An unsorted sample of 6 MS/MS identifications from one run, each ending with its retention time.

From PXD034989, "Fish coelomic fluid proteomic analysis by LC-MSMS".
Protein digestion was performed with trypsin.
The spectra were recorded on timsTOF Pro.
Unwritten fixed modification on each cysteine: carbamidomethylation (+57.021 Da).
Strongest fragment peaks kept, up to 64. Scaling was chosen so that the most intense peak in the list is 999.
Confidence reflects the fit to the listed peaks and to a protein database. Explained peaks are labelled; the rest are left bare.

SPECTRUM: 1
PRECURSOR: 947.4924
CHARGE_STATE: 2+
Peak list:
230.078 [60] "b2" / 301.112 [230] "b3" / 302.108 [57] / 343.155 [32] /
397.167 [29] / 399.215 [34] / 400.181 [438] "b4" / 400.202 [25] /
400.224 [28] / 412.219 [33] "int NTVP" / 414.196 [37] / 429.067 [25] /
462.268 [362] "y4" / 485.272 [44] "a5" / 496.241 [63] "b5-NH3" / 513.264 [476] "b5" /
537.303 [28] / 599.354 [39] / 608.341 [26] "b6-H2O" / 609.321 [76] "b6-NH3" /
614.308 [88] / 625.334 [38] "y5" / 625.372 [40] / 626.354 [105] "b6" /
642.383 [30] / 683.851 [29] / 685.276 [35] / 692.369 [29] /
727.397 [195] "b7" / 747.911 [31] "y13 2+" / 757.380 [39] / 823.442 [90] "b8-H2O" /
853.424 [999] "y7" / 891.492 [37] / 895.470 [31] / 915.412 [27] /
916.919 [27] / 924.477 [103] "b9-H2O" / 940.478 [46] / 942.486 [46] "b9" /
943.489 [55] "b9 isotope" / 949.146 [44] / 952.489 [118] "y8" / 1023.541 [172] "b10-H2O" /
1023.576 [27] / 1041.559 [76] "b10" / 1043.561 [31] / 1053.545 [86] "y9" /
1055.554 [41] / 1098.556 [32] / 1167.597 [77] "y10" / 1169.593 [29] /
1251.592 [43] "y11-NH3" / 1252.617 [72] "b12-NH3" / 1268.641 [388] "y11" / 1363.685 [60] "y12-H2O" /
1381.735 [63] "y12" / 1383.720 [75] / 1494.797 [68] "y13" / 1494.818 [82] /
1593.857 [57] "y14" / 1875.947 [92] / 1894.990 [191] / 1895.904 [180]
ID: NDAVLITNTVPMYPAFK [99%]
tR = 80.4 min

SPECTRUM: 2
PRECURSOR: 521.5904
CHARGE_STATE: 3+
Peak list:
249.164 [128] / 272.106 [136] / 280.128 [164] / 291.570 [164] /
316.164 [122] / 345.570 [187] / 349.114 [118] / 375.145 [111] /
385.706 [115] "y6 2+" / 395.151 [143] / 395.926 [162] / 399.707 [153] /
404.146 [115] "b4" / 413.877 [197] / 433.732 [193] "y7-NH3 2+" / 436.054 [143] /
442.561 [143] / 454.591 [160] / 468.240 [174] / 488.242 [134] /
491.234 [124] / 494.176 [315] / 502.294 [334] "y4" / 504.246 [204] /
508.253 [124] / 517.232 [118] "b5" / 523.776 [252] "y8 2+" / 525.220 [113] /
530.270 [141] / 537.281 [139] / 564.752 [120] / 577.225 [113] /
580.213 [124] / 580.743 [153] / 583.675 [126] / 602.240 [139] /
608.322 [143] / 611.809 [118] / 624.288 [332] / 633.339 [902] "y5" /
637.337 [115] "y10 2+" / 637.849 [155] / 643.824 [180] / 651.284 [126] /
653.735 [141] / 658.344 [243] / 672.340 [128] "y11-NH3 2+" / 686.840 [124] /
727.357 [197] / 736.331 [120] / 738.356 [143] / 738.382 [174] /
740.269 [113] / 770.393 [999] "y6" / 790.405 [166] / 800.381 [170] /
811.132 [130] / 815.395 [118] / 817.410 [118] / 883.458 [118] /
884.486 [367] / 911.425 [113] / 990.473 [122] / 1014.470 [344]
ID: DSSNLYLHMNQLK [98%]
tR = 48.4 min

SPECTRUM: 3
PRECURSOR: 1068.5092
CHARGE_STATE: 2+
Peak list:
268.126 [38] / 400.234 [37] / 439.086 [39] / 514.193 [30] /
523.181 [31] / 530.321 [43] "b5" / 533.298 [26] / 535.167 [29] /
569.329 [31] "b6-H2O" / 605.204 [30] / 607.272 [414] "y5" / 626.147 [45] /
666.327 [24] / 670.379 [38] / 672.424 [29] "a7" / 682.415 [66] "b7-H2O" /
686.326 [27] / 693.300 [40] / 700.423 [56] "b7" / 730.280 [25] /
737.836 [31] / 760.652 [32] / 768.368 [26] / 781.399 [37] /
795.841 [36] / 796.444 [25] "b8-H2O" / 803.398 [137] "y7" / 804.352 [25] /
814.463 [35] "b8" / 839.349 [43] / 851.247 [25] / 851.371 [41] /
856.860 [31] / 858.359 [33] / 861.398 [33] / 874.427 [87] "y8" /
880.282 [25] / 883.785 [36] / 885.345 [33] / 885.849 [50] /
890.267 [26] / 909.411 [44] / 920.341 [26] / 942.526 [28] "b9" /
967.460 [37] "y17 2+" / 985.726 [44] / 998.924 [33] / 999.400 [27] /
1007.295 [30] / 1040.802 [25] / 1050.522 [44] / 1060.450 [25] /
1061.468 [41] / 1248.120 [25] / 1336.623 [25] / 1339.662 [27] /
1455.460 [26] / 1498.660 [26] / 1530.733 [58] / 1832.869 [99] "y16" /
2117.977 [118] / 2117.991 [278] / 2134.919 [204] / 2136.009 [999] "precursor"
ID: TTTLLGINQCCAPVPESM[Oxidation]K [99%]
tR = 59.0 min

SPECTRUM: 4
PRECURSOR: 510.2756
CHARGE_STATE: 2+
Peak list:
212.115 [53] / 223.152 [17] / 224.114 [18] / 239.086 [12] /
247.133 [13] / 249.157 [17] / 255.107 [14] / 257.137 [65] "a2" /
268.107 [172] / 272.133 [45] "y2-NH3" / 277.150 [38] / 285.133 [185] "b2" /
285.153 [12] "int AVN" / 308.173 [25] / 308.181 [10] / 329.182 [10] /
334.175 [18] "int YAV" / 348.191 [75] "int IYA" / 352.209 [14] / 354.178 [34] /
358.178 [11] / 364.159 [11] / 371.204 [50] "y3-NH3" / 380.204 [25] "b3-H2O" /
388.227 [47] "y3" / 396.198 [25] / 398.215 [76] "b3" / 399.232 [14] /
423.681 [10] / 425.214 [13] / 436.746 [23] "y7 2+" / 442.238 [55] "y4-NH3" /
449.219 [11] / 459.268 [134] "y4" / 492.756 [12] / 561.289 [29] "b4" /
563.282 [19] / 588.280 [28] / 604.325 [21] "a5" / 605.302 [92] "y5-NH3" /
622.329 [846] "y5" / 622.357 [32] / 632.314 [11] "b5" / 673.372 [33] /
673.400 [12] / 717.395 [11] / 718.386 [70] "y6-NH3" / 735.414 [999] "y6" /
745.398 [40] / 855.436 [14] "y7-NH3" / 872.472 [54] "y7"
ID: FHIYAVNR [99%]
tR = 28.3 min

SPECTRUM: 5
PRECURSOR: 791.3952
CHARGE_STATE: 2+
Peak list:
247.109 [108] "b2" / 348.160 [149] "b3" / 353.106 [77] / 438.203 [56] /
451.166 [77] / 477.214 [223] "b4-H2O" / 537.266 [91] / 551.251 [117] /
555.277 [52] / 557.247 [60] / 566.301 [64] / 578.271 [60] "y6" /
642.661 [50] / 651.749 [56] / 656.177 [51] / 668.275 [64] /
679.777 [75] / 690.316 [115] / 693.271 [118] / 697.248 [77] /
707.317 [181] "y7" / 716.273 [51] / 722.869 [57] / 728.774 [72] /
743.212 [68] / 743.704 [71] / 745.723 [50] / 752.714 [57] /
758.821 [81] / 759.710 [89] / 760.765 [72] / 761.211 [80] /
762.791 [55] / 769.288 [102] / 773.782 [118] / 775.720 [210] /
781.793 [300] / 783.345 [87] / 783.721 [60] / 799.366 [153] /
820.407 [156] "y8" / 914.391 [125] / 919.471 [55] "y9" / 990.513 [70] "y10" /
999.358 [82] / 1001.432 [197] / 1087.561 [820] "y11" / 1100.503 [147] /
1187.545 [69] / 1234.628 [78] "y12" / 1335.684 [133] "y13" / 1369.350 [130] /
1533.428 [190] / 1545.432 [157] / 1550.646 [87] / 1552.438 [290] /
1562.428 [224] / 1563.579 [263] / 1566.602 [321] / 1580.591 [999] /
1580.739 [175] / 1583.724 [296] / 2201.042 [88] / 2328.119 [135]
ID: M[Oxidation]VTFPAVIESGSEAK [99%]
tR = 59.9 min

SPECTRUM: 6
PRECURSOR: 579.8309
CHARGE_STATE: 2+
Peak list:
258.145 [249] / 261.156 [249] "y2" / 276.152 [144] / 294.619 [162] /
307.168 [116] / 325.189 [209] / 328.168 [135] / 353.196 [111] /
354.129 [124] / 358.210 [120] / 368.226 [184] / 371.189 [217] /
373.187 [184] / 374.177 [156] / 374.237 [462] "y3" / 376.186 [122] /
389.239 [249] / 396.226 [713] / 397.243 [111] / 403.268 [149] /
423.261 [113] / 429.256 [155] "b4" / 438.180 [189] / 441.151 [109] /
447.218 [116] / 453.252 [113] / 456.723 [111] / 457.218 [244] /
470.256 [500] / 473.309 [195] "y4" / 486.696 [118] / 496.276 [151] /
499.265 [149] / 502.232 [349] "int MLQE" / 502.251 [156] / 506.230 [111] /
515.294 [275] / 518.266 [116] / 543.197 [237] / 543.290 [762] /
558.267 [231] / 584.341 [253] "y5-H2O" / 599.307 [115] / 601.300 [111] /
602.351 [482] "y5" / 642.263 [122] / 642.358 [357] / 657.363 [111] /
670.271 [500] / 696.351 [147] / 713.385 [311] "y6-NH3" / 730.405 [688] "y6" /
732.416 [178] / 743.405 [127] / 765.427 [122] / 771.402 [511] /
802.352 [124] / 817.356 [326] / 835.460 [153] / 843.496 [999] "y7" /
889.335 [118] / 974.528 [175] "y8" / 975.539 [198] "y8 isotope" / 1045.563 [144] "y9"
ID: LAMLQEVINK [99%]
tR = 58.6 min